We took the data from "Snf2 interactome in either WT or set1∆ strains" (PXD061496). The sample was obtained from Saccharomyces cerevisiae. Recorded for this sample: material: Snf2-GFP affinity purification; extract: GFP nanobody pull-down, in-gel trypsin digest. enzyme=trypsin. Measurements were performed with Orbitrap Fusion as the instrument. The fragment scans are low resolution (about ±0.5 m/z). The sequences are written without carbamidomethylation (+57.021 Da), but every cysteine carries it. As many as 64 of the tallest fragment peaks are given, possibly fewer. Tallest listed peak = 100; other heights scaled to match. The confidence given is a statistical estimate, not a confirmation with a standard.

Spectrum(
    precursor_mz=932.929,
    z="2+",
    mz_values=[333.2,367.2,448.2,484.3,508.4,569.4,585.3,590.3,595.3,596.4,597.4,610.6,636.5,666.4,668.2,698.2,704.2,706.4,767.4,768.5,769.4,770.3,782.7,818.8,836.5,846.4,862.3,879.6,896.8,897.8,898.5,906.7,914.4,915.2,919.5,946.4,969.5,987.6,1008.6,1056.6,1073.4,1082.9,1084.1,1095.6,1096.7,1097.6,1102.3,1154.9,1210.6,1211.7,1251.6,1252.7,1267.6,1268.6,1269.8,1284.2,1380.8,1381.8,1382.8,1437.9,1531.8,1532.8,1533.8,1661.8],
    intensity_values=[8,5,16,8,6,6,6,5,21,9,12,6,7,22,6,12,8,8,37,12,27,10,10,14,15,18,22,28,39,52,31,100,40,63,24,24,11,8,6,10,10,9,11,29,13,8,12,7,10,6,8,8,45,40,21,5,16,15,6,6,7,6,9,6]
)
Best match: APEGELGDSLQTAFDEGK as its M+1 isotope, 85%
Modifications: none
Chemical formula: C79H122N20O32
Observed mass: 1863.843 Da (M+1 peak)
Fragment annotation:
- 333.2: y3
- 448.2: y4
- 484.3: b5
- 569.4: a6
- 595.3: y5
- 596.4: y5 isotope
- 597.4: b6
- 636.5: b7-H2O
- 666.4: y6
- 767.4: y7
- 768.5: y7 isotope
- 769.4: b8
- 770.3: b8 isotope
- 896.8: y17++
- 969.5: b10
- 1008.6: y9
- 1095.6: y10
- 1096.7: y10 isotope
- 1210.6: y11
- 1211.7: y11 isotope
- 1251.6: b13-H2O
- 1252.7: b13-NH3
- 1267.6: y12
- 1268.6: y12 isotope
- 1380.8: y13
- 1381.8: y13 isotope
- 1531.8: b15
- 1532.8: b15 isotope